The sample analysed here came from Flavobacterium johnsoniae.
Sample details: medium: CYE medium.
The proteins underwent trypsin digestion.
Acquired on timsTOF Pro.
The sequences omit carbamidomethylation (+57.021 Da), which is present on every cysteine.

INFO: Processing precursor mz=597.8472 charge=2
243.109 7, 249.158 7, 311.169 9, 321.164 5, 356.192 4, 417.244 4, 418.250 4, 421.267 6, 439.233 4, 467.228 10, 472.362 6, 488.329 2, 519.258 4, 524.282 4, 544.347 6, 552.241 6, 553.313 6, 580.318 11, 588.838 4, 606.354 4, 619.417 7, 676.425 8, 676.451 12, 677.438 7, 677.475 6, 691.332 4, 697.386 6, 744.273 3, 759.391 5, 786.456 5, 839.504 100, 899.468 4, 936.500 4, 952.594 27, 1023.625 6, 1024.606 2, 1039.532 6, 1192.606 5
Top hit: GNALYGFVILK
Assignment confidence: 99%
Also possible: none
PTMs: none
Error: -0.8 ppm
Explained intensity: 51%
From protein: Acetate--CoA ligase (SAMN05444388_110127, A0A1M5SU46)
Taxon: Flavobacterium johnsoniae
Measured neutral mass: 1193.680 Da
Order taken from the database: G1-N2, F7-K11
Marked peaks:
243.109 7 b3, 249.158 7 ?, 311.169 9 ?, 321.164 5 ?, 356.192 4 b4, 417.244 4 ?, 418.250 4 ?, 421.267 6 ?, 439.233 4 ?, 467.228 10 int YGFV, 472.362 6 ?, 488.329 2 ?, 519.258 4 b5, 524.282 4 ?, 544.347 6 ?, 552.241 6 ?, 553.313 6 ?, 580.318 11 ?, 588.838 4 prec-H2O++, 606.354 4 ?, 619.417 7 y5, 676.425 8 ?, 676.451 12 ?, 677.438 7 ?, 677.475 6 ?, 691.332 4 ?, 697.386 6 ?, 744.273 3 ?, 759.391 5 ?, 786.456 5 ?, 839.504 100 y7, 899.468 4 ?, 936.500 4 ?, 952.594 27 y8, 1023.625 6 y9, 1024.606 2 ?, 1039.532 6 ?, 1192.606 5 ?